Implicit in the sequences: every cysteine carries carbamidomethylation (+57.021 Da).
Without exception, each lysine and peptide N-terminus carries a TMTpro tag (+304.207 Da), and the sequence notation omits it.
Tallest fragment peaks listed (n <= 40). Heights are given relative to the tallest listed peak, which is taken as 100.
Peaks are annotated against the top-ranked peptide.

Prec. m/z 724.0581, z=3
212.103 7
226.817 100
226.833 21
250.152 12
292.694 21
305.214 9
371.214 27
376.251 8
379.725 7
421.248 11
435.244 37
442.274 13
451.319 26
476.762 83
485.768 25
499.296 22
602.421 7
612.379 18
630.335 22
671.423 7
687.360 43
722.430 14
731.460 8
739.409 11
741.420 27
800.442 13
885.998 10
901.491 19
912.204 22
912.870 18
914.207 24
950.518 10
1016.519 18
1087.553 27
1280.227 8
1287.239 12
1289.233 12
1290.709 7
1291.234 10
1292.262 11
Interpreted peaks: 212.103: int. GPG, 250.152: b2(2+), 305.214: intact tag, 371.214: b4(2+), 435.244: b5(2+), 442.274: b1, 476.762: b6-18(2+), 485.768: b6(2+), 499.296: b2, 612.379: b3, 630.335: y6, 687.360: y7, 741.420: b4, 800.442: y8, 901.491: y9, 1016.519: y10, 1087.553: y11
Peptide candidates:
* HGLEQTIADTLGPGGIMR [0.99]
PTMs: only the fixed ones; Calculated mass: 2169.1537 Da; Precursor error: -0.6 ppm; Share of listed intensity explained: 52%; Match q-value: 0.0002; Measured neutral mass: 2169.152 Da; Residues whose order the peaks leave open: P13-R18

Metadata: Protease used: trypsin. Measurements were performed with Orbitrap Fusion Lumos as the instrument.